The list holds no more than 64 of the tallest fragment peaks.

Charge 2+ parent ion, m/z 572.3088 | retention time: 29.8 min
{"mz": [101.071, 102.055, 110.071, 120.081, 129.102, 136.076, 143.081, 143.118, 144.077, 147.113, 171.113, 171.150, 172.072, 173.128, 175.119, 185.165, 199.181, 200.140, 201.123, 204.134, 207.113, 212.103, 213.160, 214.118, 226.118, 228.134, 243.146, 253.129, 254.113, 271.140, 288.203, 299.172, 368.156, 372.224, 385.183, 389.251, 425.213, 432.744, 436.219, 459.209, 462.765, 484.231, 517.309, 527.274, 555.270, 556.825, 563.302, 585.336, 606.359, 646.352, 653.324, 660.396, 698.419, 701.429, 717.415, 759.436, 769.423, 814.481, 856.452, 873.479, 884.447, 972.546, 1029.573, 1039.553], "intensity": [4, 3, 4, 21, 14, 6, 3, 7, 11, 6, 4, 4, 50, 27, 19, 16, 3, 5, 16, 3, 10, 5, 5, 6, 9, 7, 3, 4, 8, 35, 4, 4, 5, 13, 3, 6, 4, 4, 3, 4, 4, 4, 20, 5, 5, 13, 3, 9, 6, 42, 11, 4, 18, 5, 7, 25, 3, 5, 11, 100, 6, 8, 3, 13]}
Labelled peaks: immonium Q at 101.071; immonium E at 102.055; a2 at 144.077; b2 at 172.072; y1 at 175.119; int NL-CO at 200.140; int VN at 214.118; int NL at 228.134; a3 at 243.146; b3-H2O at 253.129; b3-NH3 at 254.113; b3 at 271.140; y2 at 288.203; b4-NH3 at 368.156; y3-NH3 at 372.224; b4 at 385.183; y3 at 389.251; y4 at 517.309; precursor-H2O++ at 563.302; y5 at 646.352; y6 at 759.436; y7-NH3 at 856.452; y7 at 873.479; y8 at 972.546; y9 at 1029.573
Best hit: NGVNLEQTIR
Certainty: high, 99%
Elemental formula: C47H82N16O17
Monoisotopic mass: 1142.6044 Da
Share of listed intensity explained: 57%
Measured neutral mass: 1142.603 Da
Termini: one end was not made by the enzyme
Residues whose order the peaks leave open: none

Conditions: The proteins were cleaved with trypsin. Mass spectrometer: Orbitrap Exploris 480. Fragmentation method: HCD.